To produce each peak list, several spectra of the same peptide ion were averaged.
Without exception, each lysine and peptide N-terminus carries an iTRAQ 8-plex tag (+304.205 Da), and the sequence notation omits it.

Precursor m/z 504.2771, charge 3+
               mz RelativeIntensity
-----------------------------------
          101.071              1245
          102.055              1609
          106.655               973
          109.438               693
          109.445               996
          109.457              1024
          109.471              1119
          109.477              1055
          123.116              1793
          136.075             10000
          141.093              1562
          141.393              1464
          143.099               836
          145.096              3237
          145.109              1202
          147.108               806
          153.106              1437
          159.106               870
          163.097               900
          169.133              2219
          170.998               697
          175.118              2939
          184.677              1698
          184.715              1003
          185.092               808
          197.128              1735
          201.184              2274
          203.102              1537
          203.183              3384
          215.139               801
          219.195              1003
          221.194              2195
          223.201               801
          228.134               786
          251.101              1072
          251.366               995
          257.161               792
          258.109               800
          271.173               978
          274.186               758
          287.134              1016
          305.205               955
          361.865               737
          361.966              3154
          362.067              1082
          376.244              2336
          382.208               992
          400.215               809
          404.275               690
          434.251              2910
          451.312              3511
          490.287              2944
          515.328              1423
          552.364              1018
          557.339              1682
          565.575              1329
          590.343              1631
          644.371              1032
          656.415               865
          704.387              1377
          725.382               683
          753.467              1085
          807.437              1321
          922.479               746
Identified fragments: immonium Q = 101.07, immonium E = 102.06, immonium Y = 136.08, y1 = 175.12, y2-NH3 = 257.16, y2 = 274.19, b1 = 376.24, b2 = 490.29, y4 = 515.33, y5 = 644.37, b4 = 704.39, y6 = 807.44, y7 = 922.48
Proposed peptides:
- ANVDYEQIVR (99%)
Modified residues: only the fixed ones; Molecular formula: C59[13C]7H107N18[15N]O21; Calculated monoisotopic mass: 1509.8094 Da; Cleavages seen: 8 of 9; Protein match: S-adenosylmethionine synthase 4 (METK4, Q9LUT2); Position in protein: 61-70

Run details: The sample derives from Arabidopsis thaliana. Fragmented using HCD.